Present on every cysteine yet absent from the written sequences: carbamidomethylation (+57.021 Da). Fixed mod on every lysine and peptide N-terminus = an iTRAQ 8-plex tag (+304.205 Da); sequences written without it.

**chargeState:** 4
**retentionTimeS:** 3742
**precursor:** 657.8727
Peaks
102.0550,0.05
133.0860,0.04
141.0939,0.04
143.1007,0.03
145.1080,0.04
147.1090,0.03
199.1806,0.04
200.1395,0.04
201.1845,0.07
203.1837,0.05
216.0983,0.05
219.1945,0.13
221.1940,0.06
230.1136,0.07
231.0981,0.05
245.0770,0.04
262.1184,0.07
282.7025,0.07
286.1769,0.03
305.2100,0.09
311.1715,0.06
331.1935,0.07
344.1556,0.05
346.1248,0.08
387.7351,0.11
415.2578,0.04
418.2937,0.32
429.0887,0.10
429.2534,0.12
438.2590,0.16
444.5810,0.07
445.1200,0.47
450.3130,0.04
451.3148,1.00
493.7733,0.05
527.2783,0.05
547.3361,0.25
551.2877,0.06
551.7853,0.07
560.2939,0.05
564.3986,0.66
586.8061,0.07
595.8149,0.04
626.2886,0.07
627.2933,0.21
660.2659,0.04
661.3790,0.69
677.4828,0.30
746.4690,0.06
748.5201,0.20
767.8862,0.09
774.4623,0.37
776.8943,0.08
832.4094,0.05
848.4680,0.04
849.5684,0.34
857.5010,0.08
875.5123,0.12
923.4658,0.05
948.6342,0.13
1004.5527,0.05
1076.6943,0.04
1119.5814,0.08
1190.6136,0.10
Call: IENLTEDAFNTQVTALIK [high, 99%]
Molecular formula: C103[13C]14H194N28[15N]2O37 | Theoretical neutral mass: 2627.4632 Da | Matched intensity: 66% | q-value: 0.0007 | Order not fixed by the main ion series: F9-T11
Interpreted peaks: Imm-E = 102.0550 | NT internal = 216.0983 | TQ internal = 230.1136 | TE internal = 231.0981 | ED internal = 245.0770 | FN internal = 262.1184 | y2^2+ = 282.7025 | TAL internal = 286.1769 | tag ion = 305.2100 | NTQ internal = 344.1556 | TED internal = 346.1248 | b1 = 418.2937 | y1 = 451.3148 | b2 = 547.3361 | y2 = 564.3986 | b3 = 661.3790 | y3 = 677.4828 | a4 = 746.4690 | y4 = 748.5201 | b4 = 774.4623 | y5 = 849.5684 | b5-H2O = 857.5010 | b5 = 875.5123 | y6 = 948.6342 | b6 = 1004.5527 | y7 = 1076.6943 | b7 = 1119.5814 | b8 = 1190.6136

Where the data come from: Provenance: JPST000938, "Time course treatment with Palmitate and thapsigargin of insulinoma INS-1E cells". Sampled organism(s): Rattus rattus. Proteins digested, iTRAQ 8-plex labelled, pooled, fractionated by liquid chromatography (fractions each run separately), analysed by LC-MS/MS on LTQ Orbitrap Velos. Experimental condition: material: INS-1E insulinoma cells; strain: INS-1E. The peptides result from digestion with trypsin. Fragmentation was carried out by HCD, with LTQ Orbitrap Velos as the instrument.